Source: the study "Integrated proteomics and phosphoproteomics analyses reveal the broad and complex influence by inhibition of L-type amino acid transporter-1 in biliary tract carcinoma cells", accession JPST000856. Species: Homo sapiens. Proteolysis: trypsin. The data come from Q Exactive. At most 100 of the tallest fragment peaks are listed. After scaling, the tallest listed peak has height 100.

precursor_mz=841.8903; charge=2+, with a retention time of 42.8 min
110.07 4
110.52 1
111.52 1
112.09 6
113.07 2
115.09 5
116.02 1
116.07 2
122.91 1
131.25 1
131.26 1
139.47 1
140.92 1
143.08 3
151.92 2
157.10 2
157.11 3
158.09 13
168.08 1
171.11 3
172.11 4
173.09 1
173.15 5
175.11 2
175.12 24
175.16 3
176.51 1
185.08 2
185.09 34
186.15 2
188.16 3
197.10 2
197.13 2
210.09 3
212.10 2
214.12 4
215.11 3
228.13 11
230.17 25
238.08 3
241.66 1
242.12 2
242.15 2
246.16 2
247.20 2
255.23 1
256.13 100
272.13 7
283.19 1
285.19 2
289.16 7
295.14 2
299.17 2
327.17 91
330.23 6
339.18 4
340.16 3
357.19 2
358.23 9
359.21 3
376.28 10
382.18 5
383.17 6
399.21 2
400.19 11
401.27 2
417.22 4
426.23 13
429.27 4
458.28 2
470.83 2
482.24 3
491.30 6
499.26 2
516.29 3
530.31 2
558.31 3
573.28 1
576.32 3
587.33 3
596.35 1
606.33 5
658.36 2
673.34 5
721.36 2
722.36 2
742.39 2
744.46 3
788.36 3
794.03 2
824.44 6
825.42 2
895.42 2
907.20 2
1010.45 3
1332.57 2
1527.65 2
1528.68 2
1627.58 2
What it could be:
1. (tmt)-QAEN(deam)DSSN(deam)DDK(tmt)	90%
Calculated monoisotopic mass: 1681.7684 Da
Intensity explained: 15%
Bond coverage: 9 of 10
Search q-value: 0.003
Taxon: Homo sapiens
Measured neutral mass: 1681.766 Da
Fragment annotation:
m/z 230.17: whole tag
m/z 330.23: a1
m/z 358.23: b1
m/z 376.28: y1
m/z 401.27: a2
m/z 429.27: b2
m/z 491.30: y2
m/z 530.31: a3
m/z 558.31: b3
m/z 606.33: y3
m/z 673.34: b4
m/z 721.36: y4
m/z 788.36: b5
m/z 895.42: y6
m/z 1010.45: y7